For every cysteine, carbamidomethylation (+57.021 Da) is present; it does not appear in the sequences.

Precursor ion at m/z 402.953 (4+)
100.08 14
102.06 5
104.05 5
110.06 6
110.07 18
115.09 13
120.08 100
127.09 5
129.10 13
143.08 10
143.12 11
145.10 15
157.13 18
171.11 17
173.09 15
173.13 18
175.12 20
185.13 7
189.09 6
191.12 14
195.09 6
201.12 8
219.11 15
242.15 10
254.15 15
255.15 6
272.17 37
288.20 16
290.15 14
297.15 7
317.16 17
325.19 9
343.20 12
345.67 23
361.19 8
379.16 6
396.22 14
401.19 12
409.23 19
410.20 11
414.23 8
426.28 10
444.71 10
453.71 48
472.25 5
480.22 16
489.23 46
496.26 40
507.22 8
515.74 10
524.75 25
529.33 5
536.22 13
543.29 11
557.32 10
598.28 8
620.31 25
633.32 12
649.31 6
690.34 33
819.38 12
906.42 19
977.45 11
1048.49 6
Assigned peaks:
175.12,y1
272.17,y2
409.23,y3
496.26,y4
633.32,y5
317.16,y5++
690.34,y6
345.67,y6++
819.38,y7
410.20,y7++
906.42,y8
453.71,y8++
977.45,y9
489.23,y9++
1048.49,y10
524.75,y10++
598.28,y11++
173.09,b2
343.20,b4
414.23,b5
255.15,y2-NH3
401.19,y7-H2O++
444.71,y8-H2O++
480.22,y9-H2O++
515.74,y10-H2O++
254.15,b3-H2O
325.19,b4-H2O
396.22,b5-H2O
543.29,b6-H2O
145.10,a2
115.09,AA-CO internal
143.08,AA internal
143.12,VA-CO internal
171.11,VA internal
173.13,TV-CO internal
191.12,AF-CO internal
195.09,GH internal
201.12,TV internal
219.11,AF internal
242.15,VAA internal
290.15,AAF internal
361.19,AAFA internal
102.06,immonium E
110.07,immonium H
120.08,immonium F
Top hit: ATVAAFAASEGHSHPR
Confidence: confident
Elemental formula: C69H105N23O22
Calculated mass: 1607.7805 Da
Backbone bonds with an ion: 13 of 15
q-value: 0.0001
Observed mass: 1607.783 Da
Order not shown by the fragments: A1-T2, V3-A4

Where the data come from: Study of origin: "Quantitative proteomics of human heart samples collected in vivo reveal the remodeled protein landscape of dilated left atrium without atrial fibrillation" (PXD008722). The sample is from Homo sapiens. Recorded for this sample: material: right atrium biopsy; clinical group: mitral valve regurgitation; fraction: 6. Enzyme: trypsin. Acquisition details: instrument Q Exactive, fragmentation HCD.